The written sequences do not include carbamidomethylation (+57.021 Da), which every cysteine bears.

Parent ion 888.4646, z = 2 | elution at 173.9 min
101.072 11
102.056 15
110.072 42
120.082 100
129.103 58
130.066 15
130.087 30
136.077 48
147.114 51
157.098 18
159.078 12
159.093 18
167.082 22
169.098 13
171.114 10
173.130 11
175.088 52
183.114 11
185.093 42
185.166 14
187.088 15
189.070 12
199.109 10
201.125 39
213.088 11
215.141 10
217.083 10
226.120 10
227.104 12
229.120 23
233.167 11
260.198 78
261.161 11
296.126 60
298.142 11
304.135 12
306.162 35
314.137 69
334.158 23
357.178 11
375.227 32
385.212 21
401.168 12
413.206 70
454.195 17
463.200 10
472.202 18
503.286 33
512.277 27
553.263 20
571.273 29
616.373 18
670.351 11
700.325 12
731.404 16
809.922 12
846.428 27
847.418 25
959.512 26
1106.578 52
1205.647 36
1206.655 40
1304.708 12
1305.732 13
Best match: ASPSEVVFLDDIGAN(+0.98)LK (firm)
Modifications: deamidation on N15 | Formula: C79H126N18O28 | Source protein: Bifunctional epoxide hydrolase 2 (EPHX2, P34913) | Location: 175-191 | Measured neutral mass: 1774.915 Da
Fragment assignments: 102.056 E immonium; 120.082 F immonium; 129.103 y1-H2O; 130.087 y1-NH3; 147.114 y1; 159.078 b2; 260.198 y2; 296.126 internal-PSE-H2O; 314.137 internal-PSE; 357.178 internal-DIGA; 375.227 y3; 401.168 internal-SPSE; 413.206 internal-PSEV; 454.195 b5-H2O; 472.202 b5; 503.286 y5; 512.277 internal-PSEVV; 553.263 b6-H2O; 571.273 b6; 616.373 y6; 670.351 b7; 731.404 y7; 846.428 y8; 959.512 y9; 1106.578 y10; 1205.647 y11; 1206.655 y11 13C; 1304.708 y12

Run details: In terms of species, the sample is from Homo sapiens. Experimental condition: method: Q Exactive, LC-MS/MS. The digestion used trypsin. The fragments were produced by HCD.